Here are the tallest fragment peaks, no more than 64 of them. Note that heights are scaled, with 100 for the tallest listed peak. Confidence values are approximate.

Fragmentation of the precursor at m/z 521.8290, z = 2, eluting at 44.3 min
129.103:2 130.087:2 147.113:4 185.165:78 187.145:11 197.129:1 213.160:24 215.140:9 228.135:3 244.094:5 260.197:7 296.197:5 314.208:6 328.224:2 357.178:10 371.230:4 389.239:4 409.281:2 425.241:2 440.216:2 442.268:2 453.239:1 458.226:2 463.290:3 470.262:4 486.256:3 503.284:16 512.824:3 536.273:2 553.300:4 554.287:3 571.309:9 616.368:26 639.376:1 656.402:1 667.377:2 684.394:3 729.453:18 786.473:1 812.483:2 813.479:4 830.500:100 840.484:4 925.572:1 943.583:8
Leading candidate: VITLLNELK [99%]
Elemental formula: C48H87N11O14
Error: +0.0 ppm
From protein: 3-ketoacyl-CoA thiolase, peroxisomal (ACAA1, P09110)
Position in protein: 387-395
Species: Homo sapiens
Peak assignments:
y1: 147.113
y2: 260.197
y3: 389.239
y4: 503.284
y5: 616.368
y6: 729.453
y7: 830.500
y8: 943.583
b2: 213.160
b3: 314.208
y1-H2O: 129.103
y1-NH3: 130.087
y3-H2O: 371.230
y4-NH3: 486.256
y7-H2O: 812.483
y7-NH3: 813.479
y8-H2O: 925.572
y8-H2O 2+: 463.290
b3-H2O: 296.197
b4-H2O: 409.281
a2: 185.165
p-H2O 2+: 512.824
int. IT-CO: 187.145
int. IT-H2O: 197.129
int. IT: 215.140
int. LN: 228.135
int. NE: 244.094
int. ITL: 328.224
int. LNE: 357.178
int. TLLN: 442.268
int. LLNE: 470.262

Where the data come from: Organism: Homo sapiens. Method used for fragmentation: HCD.